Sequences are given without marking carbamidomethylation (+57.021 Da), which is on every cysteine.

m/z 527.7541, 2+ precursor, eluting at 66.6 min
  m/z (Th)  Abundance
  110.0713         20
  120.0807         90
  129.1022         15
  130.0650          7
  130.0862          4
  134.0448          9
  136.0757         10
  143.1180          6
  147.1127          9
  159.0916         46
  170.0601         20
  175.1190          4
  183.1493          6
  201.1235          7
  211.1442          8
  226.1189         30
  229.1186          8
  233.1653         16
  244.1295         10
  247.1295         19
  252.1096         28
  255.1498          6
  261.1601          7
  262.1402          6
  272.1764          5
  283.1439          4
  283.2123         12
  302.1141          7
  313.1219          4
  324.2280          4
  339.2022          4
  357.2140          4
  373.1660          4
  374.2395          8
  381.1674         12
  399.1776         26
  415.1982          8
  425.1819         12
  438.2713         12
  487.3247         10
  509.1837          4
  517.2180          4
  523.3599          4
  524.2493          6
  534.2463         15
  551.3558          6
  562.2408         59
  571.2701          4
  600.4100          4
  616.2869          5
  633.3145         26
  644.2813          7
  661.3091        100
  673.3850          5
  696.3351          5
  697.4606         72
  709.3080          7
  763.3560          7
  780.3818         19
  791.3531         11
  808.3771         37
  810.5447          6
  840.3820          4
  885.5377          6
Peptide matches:
- HNFYVFLD - 99%
Formula: C52H67N11O13; Calculated mass: 1053.4920 Da; Bonds covered: 6 of 7; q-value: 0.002; Neutral mass: 1053.494 Da; Order taken from the database: H1-N2
Peak labels:
| m/z | ion |
|---|---|
| 110.0713 | immonium H |
| 120.0807 | immonium F |
| 134.0448 | y1 |
| 136.0757 | immonium Y |
| 229.1186 | y2-18 |
| 233.1653 | int. FL-28 |
| 247.1295 | y2 |
| 252.1096 | b2 |
| 261.1601 | int. FL |
| 381.1674 | b3-18 |
| 399.1776 | b3 |
| 425.1819 | int. NFY |
| 524.2493 | int. NFYV |
| 534.2463 | a4 |
| 562.2408 | b4 |
| 633.3145 | a5 |
| 644.2813 | b5-17 |
| 661.3091 | b5 |
| 780.3818 | a6 |
| 791.3531 | b6-17 |
| 808.3771 | b6 |

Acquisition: Cleaved with trypsin. Data acquired on Orbitrap Exploris 480.